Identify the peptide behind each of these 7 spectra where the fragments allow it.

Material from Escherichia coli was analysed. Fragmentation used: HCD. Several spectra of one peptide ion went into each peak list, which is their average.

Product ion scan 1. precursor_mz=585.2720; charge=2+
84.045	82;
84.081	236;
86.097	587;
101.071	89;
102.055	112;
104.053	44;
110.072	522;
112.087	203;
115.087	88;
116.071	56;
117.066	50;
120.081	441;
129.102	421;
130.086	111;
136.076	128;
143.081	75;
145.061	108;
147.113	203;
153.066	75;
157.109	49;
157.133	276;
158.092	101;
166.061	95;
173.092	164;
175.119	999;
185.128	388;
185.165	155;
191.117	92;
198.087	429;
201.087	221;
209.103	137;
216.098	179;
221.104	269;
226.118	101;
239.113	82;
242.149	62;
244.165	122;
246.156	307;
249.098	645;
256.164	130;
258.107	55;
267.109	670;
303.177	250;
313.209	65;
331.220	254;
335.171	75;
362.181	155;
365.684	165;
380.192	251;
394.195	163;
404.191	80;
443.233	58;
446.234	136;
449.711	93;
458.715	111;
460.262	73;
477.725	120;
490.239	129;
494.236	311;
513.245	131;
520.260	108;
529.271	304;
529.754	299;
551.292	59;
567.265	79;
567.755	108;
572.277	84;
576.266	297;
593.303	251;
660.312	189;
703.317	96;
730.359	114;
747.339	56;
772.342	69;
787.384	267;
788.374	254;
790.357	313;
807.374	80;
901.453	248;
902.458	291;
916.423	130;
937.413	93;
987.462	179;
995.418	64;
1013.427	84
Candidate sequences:
- GSAFSMEERR [very high, 99%]
Share of listed intensity explained: 29%
Peaks accounted for: 175.119 = y1, 120.081 = imm. F, 198.087 = b3-18, 790.357 = y6-17, 576.266 = p-18^2, 331.220 = y2, 112.087 = imm. R-17, 216.098 = b3, 513.245 = y8^2, 477.725 = y7^2, 102.055 = imm. E, 145.061 = b2, 158.092 = y1-17, 703.317 = y5-17, 937.413 = y7-17, 572.277 = y4-17, 84.045 = imm. E-18, 807.374 = y6, 404.191 = y6^2, 460.262 = y3, 313.209 = y2-18, 995.418 = b9, 443.233 = y3-17, 117.066 = a2, 157.109 = y1-18, 104.053 = imm. M

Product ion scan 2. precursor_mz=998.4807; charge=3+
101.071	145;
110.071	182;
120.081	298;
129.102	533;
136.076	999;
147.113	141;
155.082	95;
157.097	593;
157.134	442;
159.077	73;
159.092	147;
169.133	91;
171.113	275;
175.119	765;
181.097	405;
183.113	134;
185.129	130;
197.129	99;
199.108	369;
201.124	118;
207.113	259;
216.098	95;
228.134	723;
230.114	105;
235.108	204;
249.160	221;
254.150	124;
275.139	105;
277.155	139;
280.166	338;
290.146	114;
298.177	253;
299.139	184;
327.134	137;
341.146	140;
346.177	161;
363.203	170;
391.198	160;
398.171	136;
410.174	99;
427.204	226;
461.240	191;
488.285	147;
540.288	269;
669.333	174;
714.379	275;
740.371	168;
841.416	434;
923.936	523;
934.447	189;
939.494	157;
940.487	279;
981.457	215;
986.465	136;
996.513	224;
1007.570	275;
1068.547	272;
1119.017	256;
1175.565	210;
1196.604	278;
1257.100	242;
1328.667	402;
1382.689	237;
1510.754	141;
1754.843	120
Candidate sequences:
- GVAYYIEAGTLTN[Deamidated]EQWQQVTAELHDR [very high, 99%]
Share of listed intensity explained: 57%
Peaks accounted for: 136.076 = imm. Y, 175.119 = y1, 228.134 = b3, 157.097 = b2, 129.102 = a2, 841.416 = y7, 940.487 = y8, 1196.604 = y10, 171.113 = internal VA, 1068.547 = y9, 540.288 = y4, 207.113 = internal AY-28, 1382.689 = y11, 427.204 = y3, 249.160 = internal YI-28, 235.108 = internal AY, 299.139 = internal YY-28, 110.071 = imm. H, 669.333 = y5, 363.203 = a4, 740.371 = y6, 391.198 = b4, 159.092 = imm. W, 101.071 = imm. Q, 1510.754 = y12, 277.155 = internal YI, 327.134 = internal YY, 398.171 = internal AYY, 183.113 = internal VT-18, 201.124 = internal VT, 290.146 = y2, 230.114 = internal AGT, 410.174 = y3-17, 159.077 = internal GT

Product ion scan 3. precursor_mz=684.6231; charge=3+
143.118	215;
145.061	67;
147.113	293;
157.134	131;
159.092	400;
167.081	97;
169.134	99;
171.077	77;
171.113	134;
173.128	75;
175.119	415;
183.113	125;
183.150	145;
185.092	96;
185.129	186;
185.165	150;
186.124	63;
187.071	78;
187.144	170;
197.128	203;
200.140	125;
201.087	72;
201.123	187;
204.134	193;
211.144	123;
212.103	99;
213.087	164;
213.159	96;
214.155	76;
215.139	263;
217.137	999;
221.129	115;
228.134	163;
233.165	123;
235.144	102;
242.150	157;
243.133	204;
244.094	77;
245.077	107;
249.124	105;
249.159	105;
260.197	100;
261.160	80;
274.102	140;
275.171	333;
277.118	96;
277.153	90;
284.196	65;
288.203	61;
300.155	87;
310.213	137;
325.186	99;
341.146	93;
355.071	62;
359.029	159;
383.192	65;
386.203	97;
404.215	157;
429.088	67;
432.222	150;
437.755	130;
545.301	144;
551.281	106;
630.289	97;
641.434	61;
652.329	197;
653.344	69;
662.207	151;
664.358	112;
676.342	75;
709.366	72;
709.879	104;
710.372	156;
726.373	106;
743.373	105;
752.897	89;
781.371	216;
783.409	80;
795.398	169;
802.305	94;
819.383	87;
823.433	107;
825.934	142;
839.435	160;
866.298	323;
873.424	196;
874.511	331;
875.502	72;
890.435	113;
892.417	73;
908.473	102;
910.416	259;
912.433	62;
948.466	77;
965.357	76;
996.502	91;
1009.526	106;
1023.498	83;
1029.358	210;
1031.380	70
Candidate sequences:
- HM[Oxidation]MMDFGYLEETFEAGK [moderate, 65%]
- HMM[Oxidation]MDFGYLEETFEAGK [very low, 15%]
- HMMM[Oxidation]DFGYLEETFEAGK [very low, 15%]
Peaks accounted for for the first candidate: 275.171 = y3, 866.298 = b7, 147.113 = y1, 910.416 = y8, 781.371 = y7, 1029.358 = b8, 652.329 = y6, 204.134 = y2, 404.215 = y4, 662.207 = b5, 551.281 = y5, 386.203 = y4-18, 802.305 = b7-64, 1023.498 = y9, 965.357 = b8-64, 653.344 = y6 isotope, 186.124 = y2-18

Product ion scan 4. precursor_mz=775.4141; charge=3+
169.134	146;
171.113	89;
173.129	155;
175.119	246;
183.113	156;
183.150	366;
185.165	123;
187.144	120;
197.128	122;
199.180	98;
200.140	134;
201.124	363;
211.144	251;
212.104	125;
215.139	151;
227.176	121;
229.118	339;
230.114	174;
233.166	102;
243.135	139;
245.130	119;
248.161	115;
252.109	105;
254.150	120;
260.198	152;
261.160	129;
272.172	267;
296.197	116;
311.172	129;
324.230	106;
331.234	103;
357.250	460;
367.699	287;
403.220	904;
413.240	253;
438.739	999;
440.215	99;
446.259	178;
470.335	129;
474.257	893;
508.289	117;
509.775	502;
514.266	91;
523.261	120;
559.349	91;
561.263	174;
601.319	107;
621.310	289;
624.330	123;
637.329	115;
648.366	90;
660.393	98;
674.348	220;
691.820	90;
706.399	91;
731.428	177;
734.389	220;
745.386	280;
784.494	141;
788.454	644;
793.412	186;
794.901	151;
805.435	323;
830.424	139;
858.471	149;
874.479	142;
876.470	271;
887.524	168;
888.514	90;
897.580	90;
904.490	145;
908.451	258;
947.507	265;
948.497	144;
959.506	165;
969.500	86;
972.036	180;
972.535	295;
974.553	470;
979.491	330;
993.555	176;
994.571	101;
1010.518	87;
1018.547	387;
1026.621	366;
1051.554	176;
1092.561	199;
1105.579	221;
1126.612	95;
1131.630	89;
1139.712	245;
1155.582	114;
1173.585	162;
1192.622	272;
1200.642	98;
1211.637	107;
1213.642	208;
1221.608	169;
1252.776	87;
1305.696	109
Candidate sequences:
- HNIAN[Deamidated]ALAAAALSMSVGATLDAIK [high, 85%]
- HN[Deamidated]IANALAAAALSMSVGATLDAIK [very low, 15%]
Share of listed intensity explained: 15%
Peaks accounted for for the first candidate: 788.454 = y8, 974.553 = y10, 1192.622 = y12, 1105.579 = y11, 446.259 = y4, 731.428 = y7, 887.524 = y9, 260.198 = y2, 948.497 = b10, 1305.696 = y13, 601.319 = b13-18^2, 252.109 = b2, 331.234 = y3, 660.393 = y6, 559.349 = y5, 888.514 = y9 isotope

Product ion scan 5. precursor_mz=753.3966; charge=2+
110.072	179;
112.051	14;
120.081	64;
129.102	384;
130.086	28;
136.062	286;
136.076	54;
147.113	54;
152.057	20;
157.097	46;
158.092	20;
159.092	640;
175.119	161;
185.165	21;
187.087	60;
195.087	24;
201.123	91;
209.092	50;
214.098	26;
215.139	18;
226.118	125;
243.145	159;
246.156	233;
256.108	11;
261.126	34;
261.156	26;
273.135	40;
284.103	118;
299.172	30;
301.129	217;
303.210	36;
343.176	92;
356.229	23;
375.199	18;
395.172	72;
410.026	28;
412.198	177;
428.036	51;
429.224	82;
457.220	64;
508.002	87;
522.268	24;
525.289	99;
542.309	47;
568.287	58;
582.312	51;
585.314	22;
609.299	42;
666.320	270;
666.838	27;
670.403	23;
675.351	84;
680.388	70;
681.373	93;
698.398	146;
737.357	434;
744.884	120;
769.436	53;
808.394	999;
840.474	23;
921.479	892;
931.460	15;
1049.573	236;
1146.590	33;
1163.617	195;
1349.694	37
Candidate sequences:
- GVWNKLAAGSFEAR [very high, 99%]
Share of listed intensity explained: 78%
Peaks accounted for: 808.394 = y8, 921.479 = y9, 159.092 = imm. W, 737.357 = y7, 129.102 = a2, 666.320 = y6, 1049.573 = y10, 246.156 = y2, 301.129 = internal WN, 1163.617 = y11, 175.119 = y1, 243.145 = internal NK, 698.398 = b6, 744.884 = p-17^2, 525.289 = y10^2, 681.373 = b6-17, 343.176 = b3, 675.351 = y12^2, 429.224 = a4, 680.388 = b6-18, 457.220 = b4, 120.081 = imm. F, 568.287 = b5-17, 769.436 = b7, 582.312 = y11^2, 542.309 = internal WNKL, 157.097 = b2, 609.299 = y5, 273.135 = internal WN-28, 1349.694 = y12, 1146.590 = y11-17, 666.838 = y12-17^2, 522.268 = y4, 840.474 = b8, 356.229 = internal NKL, 670.403 = a6, 585.314 = b5, 158.092 = y1-17, 375.199 = y3

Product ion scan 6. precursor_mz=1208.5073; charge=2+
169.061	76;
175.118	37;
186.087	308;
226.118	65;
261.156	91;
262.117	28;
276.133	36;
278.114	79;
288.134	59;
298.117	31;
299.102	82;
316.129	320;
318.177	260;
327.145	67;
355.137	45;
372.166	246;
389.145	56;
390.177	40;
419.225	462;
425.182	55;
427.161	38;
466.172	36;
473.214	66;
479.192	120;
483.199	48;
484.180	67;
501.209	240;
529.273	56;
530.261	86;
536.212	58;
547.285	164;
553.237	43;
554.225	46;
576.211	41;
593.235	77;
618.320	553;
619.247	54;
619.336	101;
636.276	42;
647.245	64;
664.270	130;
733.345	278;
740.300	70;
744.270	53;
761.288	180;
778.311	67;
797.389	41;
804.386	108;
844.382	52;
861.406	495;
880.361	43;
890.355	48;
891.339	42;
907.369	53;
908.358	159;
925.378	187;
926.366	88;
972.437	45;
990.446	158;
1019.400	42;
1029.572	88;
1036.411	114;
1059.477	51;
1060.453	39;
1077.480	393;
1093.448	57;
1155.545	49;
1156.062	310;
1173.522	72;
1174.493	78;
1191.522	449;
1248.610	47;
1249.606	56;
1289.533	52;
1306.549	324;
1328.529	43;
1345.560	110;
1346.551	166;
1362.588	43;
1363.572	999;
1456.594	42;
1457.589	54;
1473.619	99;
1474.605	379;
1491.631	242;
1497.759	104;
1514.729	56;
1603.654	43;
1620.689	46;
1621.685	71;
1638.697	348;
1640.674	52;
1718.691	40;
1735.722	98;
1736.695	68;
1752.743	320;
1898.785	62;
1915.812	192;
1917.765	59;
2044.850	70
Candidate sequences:
- GQWEYNFQGN[Deamidated]NSEGADAQTGNK [high, 95%]
Share of listed intensity explained: 83%
Peaks accounted for: 1363.572 = y14, 618.320 = y6, 861.406 = y9, 419.225 = y4, 1191.522 = y12, 1077.480 = y11, 1474.605 = y15-17, 1638.697 = y16, 1306.549 = y13, 1752.743 = y17, 316.129 = internal WE, 186.087 = b2, 733.345 = y7, 318.177 = y3, 372.166 = b3, 1491.631 = y15, 501.209 = b4, 1915.812 = y18, 925.378 = b7, 761.288 = b6-17, 1346.551 = y14-17, 547.285 = y5, 908.358 = b7-17, 990.446 = y10, 664.270 = b5, 479.192 = internal WEY, 1036.411 = b8-17, 1345.560 = y14-18, 804.386 = y8, 1473.619 = y15-18, 1735.722 = y17-17, 261.156 = y2, 926.366 = b7 isotope, 530.261 = y5-17, 278.114 = internal YN, 1174.493 = y12-17, 593.235 = internal WEYN, 169.061 = b2-17, 1173.522 = y12-18, 1621.685 = y16-17, 2044.850 = y19, 778.311 = b6, 484.180 = b4-17, 473.214 = a4, 647.245 = b5-17, 1898.785 = y18-17, 288.134 = internal WE-28, 529.273 = y5-18, 425.182 = internal YNF, 907.369 = b7-18, 1289.533 = y13-17, 844.382 = y9-17, 1059.477 = y11-18, 483.199 = b4-18, 1620.689 = y16-18, 554.225 = internal EYNF, 355.137 = b3-17, 972.437 = y10-18, 553.237 = internal YNFQ, 636.276 = a5, 390.177 = internal NFQ, 1060.453 = y11-17, 276.133 = internal FQ, 298.117 = internal WE-18, 262.117 = internal NF

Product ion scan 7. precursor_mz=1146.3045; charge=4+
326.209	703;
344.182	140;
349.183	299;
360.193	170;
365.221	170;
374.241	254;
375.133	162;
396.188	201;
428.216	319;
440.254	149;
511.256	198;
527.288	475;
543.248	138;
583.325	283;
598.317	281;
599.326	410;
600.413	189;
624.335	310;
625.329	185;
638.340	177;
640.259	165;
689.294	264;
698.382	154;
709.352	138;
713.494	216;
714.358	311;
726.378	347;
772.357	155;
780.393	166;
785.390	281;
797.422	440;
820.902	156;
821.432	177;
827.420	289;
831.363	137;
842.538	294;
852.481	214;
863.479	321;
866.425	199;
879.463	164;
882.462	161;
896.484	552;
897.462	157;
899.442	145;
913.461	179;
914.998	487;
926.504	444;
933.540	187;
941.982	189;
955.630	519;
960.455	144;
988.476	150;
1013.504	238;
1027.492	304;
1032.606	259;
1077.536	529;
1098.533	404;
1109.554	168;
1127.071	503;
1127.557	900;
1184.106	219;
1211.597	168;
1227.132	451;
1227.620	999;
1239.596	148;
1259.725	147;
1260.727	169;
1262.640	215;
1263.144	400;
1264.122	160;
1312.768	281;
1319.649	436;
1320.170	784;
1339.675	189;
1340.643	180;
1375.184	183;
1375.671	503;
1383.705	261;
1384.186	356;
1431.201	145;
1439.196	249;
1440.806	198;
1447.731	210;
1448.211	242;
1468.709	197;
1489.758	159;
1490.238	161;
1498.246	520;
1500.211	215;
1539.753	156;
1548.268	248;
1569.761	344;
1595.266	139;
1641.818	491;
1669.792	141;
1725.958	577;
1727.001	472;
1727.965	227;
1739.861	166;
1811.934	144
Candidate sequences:
- GIEQVAQAVSQM[Oxidation]DQVTQQN[Deamidated]ASLVEEAAVATEQLANQADHLSSR [high, 90%]
Share of listed intensity explained: 24%
Peaks accounted for: 896.484 = b9, 527.288 = b5, 797.422 = b8, 599.326 = y5, 1098.533 = y10, 726.378 = b7, 1569.761 = y14, 428.216 = b4, 714.358 = y6, 1027.492 = y9, 349.183 = y3, 598.317 = b6, 785.390 = y7, 1468.709 = y13, 1339.675 = y12, 913.461 = y8, 1211.597 = y11, 780.393 = b8-17, 1739.861 = y16, 879.463 = b9-17, 897.462 = y17-17^2, 820.902 = y15^2, 698.382 = a7, 709.352 = b7-17